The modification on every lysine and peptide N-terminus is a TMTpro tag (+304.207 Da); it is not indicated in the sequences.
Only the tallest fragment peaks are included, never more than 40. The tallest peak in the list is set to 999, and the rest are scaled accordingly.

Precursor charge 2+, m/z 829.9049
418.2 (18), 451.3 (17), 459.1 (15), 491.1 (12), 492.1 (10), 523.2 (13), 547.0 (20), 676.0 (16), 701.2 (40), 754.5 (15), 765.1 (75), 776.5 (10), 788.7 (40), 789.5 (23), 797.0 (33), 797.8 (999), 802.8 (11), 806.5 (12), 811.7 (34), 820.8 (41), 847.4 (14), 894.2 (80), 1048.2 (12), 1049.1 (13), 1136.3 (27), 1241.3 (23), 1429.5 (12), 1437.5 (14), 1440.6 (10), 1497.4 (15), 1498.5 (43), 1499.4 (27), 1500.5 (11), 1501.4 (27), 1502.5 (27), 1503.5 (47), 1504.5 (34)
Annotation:
765.1,y6
820.8,parent-H2O++
894.2,b4
1136.3,b6
1241.3,y9
Assignment: LEEW[+31.9898]IEM[+15.9949]SNR
Probability correct: 35%
Not ruled out: none

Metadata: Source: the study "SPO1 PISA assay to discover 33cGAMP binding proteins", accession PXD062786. Taxonomy: Bacillus phage SPO1. The peptides result from digestion with trypsin. How were the spectra acquired? On Orbitrap Eclipse, using CID. Fragment masses are of low resolution, good to about 0.5 m/z.